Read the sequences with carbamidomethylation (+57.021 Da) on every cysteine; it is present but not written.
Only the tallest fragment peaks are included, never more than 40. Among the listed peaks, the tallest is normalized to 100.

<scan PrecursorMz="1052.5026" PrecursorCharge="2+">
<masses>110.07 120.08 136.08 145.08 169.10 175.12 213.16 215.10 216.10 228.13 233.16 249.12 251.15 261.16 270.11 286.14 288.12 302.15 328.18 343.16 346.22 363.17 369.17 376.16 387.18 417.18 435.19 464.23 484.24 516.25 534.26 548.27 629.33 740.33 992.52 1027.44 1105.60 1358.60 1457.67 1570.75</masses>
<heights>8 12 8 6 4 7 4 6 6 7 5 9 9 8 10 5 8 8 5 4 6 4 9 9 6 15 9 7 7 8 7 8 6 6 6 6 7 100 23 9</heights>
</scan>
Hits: {"VDATFIVPAYSAEFEAW[Dioxidation]R": 0.90}
PTMs: dioxidation on W17; Elemental formula: C98H138N22O30; Calculated monoisotopic mass: 2102.9949 Da; Precursor mass error: -2.0 ppm; Explained intensity: 73%; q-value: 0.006; Order not shown by the fragments: V1-D2, P8-Y10, S11-E13, F14-E15, A16-W17
Annotation: 120.08 (immonium F) | 136.08 (immonium Y) | 169.10 (int PA) | 175.12 (y(1)) | 213.16 (int IV) | 215.10 (b(2)) | 233.16 (int FI-CO) | 249.12 (int TF) | 261.16 (int FI) | 270.11 (int DAT-H2O) | 286.14 (b(3)) | 288.12 (int DAT) | 369.17 (b(4)-H2O) | 376.16 (y(2)-NH3) | 387.18 (b(4)) | 435.19 (int DATF) | 464.23 (y(3)) | 516.25 (b(5)-H2O) | 534.26 (b(5)) | 629.33 (b(6)-H2O) | 740.33 (y(5)) | 1027.44 (y(8)) | 1358.60 (y(11)) | 1457.67 (y(12)) | 1570.75 (y(13))

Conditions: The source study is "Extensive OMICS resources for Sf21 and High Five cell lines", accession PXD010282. Organisms in this study: Spodoptera frugiperda and Trichoplusia ni. Sample details: strain: Sf21; material: cells; extract: tryptic peptides, high pH reversed-phase prefractionated; method: MaxQuant Andromeda peak list, HCD FTMS. Protein digestion was performed with trypsin. Multiply charged fragments may be listed at their singly charged m/z, since the data were charge-deconvoluted.